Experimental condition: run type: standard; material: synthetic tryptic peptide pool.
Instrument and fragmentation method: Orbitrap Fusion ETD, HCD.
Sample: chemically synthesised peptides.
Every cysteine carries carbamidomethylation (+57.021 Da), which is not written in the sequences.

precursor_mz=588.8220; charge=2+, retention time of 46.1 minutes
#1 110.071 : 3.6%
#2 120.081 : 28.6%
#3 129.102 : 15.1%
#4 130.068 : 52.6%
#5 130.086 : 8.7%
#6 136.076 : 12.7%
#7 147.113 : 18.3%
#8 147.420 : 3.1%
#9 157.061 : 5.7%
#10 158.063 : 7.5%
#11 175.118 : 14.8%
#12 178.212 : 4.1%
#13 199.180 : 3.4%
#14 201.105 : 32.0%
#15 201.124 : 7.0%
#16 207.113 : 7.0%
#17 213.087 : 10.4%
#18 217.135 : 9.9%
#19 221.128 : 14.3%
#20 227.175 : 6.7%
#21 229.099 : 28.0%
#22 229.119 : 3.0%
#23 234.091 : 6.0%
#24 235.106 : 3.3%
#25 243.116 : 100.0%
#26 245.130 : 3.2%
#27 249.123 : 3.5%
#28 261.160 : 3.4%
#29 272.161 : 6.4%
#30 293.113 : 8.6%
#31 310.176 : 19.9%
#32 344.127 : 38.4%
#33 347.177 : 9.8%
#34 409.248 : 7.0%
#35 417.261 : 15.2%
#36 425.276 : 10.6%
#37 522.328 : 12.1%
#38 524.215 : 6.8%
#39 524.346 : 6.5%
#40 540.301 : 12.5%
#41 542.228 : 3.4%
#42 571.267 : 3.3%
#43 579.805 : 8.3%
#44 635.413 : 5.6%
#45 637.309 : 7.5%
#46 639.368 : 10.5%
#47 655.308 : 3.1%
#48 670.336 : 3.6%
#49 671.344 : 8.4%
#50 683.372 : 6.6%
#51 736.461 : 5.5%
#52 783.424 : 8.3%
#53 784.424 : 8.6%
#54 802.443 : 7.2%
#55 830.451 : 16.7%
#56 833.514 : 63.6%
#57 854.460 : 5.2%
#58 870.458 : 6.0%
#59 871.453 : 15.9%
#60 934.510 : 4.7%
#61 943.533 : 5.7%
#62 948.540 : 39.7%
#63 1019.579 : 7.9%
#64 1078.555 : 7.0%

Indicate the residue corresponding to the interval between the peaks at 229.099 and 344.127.
With a residue mass of 115.027, aspartate (D) matches the gap of 115.028.

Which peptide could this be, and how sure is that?
[+26.0157]-MADPTILVYK (confidence 0.85)

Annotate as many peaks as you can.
{"129.102": "y1-H2O", "130.068": "a1", "130.086": "y1-NH3", "136.076": "immonium Y", "147.113": "y1", "158.063": "b1", "199.180": "internal IL-CO", "201.105": "a2", "213.087": "internal DP", "227.175": "internal IL", "229.099": "b2", "310.176": "y2", "344.127": "b3", "409.248": "y3", "417.261": "y7^2", "425.276": "internal PTIL", "522.328": "y4", "524.215": "b5-H2O", "524.346": "internal PTILV", "542.228": "b5", "635.413": "y5", "655.308": "b6", "736.461": "y6", "833.514": "y7", "948.540": "y8", "1019.579": "y9"}

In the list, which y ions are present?
y1, y2, y3, y4, y5, y6, y7, y8 and y9.

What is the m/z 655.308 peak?
Peak m/z 655.308 -> b6: the first 6 residues (MADPTI), charge 1+.

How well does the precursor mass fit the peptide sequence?
Calculated m/z: 588.8203; error: +2.9 ppm.